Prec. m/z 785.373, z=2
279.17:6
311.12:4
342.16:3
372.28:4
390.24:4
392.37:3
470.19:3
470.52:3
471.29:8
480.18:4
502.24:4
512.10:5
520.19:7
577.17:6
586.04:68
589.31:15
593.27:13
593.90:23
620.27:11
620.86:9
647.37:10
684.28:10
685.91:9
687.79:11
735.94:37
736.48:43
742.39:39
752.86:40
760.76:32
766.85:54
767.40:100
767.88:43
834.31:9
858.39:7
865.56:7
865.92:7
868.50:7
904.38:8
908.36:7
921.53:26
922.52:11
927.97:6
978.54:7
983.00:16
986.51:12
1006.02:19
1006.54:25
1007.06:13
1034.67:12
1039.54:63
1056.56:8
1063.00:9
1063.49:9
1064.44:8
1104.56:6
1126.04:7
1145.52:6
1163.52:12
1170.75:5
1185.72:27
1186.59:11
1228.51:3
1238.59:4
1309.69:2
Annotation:
| m/z | ion |
|---|---|
| 502.24 | y(4) |
| 589.31 | y(5) |
| 834.31 | y(7) |
| 921.53 | y(8) |
| 1034.67 | y(9) |
| 647.37 | y(11)++ |
| 736.48 | b(6) |
| 1309.69 | b(11) |
| 372.28 | y(3)-NH3 |
| 904.38 | y(8)-NH3 |
| 1145.52 | y(10)-NH3 |
| 390.24 | b(3)-H2O |
| 1163.52 | b(10)-H2O |
| 922.52 | y(8) 13C |
First choice: EFMQLSNMSLQNK
Certainty: 0.90
Modified residues: none
Explained intensity: 16%
Cleavages seen: 7 of 12
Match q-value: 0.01
Neutral mass: 1568.731 Da

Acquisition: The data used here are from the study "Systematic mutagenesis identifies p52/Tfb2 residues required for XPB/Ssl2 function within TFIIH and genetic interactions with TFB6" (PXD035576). Biological source: Saccharomyces cerevisiae. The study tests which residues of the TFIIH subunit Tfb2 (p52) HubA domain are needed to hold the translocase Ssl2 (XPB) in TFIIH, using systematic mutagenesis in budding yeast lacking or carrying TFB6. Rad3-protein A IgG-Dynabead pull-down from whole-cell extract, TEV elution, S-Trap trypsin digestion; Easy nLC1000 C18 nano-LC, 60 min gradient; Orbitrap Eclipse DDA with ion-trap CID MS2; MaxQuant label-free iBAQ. Conditions of this sample: material: Rad3-protein A immunoprecipitate (TFIIH) from whole-cell extract; medium: CSM minus leucine; extract: IgG pull-down, TEV elution, trypsin digest. Proteolysis: trypsin. The data come from Orbitrap Eclipse. Fragment tolerance: 0.5 m/z.